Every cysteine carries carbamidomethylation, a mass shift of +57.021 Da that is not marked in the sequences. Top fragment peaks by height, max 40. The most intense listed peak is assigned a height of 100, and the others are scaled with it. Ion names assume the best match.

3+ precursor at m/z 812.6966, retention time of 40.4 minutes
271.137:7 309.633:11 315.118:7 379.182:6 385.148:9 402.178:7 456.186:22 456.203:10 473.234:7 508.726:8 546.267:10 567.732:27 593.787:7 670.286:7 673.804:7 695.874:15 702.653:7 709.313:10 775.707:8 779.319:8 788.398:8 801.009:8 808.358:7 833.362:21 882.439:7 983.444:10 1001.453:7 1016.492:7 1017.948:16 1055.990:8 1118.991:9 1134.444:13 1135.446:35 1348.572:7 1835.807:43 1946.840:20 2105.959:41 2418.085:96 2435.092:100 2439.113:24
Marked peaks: 1134.444 y9; 567.732 y9 2+; 673.804 y11 2+; 833.362 y14 2+; 1835.807 y16; 1017.948 y18 2+; 2105.959 y19; 702.653 y19 3+; 1118.991 y20 2+; 402.178 b4; 1946.840 y17-NH3; 385.148 b4-NH3; 456.186 b5-NH3
Peptide: QAMAAQGLDGFLVPHEDEHQNE
Probability: 90%
Monoisotopic mass: 2435.0812 Da; Error: -5.4 ppm; Bonds covered: 7 of 21; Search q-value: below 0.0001; Protein match: Xaa-pro aminopeptidase (CCNA_01593, A0A0H3C8H0); Protein positions: 23-44; Protein's organism: Caulobacter vibrioides

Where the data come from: The sample was sourced from Caulobacter vibrioides NA1000. Recorded for this sample: strain: NA1000; medium: PYE. Digestion: trypsin. Instrument for these spectra: timsTOF Pro.